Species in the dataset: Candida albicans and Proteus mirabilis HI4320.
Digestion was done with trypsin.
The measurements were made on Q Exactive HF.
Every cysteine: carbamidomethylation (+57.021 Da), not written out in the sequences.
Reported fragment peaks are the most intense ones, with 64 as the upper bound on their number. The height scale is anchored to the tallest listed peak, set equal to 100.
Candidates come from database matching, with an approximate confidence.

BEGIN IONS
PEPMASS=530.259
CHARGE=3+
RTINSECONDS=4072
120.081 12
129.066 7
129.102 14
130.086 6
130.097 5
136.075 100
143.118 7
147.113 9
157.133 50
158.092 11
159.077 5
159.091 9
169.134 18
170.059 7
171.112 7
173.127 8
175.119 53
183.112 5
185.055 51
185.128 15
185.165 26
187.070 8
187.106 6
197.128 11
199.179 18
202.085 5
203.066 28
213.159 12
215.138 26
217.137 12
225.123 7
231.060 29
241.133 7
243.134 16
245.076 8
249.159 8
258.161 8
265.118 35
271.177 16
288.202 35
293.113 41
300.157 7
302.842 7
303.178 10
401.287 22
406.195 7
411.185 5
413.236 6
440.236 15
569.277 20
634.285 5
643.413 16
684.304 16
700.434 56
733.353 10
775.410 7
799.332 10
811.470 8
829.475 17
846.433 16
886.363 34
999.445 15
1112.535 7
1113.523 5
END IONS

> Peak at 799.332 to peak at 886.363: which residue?
The two peaks differ by 87.031; this matches serine (S), residue mass 87.032.

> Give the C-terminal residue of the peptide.
R, that is, arginine.

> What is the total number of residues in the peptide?
Residues: 13.

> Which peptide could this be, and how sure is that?
ALYELLSDDEHQR
Certainty: almost certain, 99%

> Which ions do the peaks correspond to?
  136.075 immonium Y
  157.133 a2
  158.092 y1-17
  175.119 y1
  185.128 b2
  303.178 y2
  406.195 LYE internal
  440.236 y3
  569.277 y4
  684.304 y5
  799.332 y6
  886.363 y7
  999.445 y8
  1112.535 y9

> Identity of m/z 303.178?
m/z 303.178 is identified as y2, representing the last 2 residues (QR), charge 1+.